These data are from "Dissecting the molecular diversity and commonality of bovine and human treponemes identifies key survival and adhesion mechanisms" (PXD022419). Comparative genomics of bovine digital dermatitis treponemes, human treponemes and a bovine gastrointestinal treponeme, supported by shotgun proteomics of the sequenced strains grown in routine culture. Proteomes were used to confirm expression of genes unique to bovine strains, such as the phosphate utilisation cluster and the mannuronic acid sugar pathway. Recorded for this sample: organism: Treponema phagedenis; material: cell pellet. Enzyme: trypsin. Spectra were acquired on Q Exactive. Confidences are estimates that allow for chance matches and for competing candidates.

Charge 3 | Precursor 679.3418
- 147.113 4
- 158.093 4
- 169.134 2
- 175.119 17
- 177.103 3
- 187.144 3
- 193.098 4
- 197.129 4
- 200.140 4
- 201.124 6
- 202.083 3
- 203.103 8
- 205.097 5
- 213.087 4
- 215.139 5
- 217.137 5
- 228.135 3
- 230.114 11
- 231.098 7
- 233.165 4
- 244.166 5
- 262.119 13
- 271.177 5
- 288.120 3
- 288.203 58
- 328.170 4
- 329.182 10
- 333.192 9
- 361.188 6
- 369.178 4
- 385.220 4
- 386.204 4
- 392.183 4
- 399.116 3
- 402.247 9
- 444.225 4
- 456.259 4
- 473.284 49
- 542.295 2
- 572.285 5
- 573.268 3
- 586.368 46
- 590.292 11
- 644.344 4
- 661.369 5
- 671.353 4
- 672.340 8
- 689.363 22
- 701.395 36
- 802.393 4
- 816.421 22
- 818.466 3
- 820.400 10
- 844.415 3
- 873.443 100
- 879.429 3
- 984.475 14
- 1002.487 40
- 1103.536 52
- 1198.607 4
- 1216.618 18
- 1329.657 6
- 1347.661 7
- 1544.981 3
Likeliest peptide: FGGVTQVMLTEGDDIANLR
ID confidence: confident
Mods: none
Formula: C87H142N24O30S
Theoretical neutral mass: 2035.0044 Da
Stretches of unproven order: F1-G2, T5-Q6
Annotated peaks:
* 158.093 = y1-NH3+
* 175.119 = y1+
* 177.103 = a2+
* 187.144 = int(LT-CO)
* 197.129 = int(LT-H2O)
* 200.140 = int(QV-CO)
* 201.124 = int(VT)
* 203.103 = int(TE-CO)
* 205.097 = b2+
* 213.087 = int(TE-H2O)
* 215.139 = int(LT)
* 228.135 = int(QV)
* 230.114 = int(TQ)
* 231.098 = int(TE)
* 262.119 = b3+
* 271.177 = y2-NH3+
* 288.120 = int(TEG)
* 288.203 = y2+
* 329.182 = int(VTQ)
* 333.192 = a4+
* 361.188 = b4+
* 385.220 = y3-NH3+
* 386.204 = int(GVTQ)
* 402.247 = y3+
* 444.225 = b5-H2O+
* 456.259 = y4-NH3+
* 473.284 = y4+
* 572.285 = b6-H2O+
* 573.268 = b6-NH3+
* 586.368 = y5+
* 590.292 = b6+
* 661.369 = a7+
* 671.353 = b7-H2O+
* 672.340 = b7-NH3+
* 689.363 = b7+
* 701.395 = y6+
* 802.393 = b8-H2O+
* 816.421 = y7+
* 820.400 = b8+
* 873.443 = y8+
* 984.475 = y9-H2O+
* 1002.487 = y9+
* 1103.536 = y10+
* 1198.607 = y11-H2O+
* 1216.618 = y11+
* 1329.657 = y12-H2O+
* 1347.661 = y12+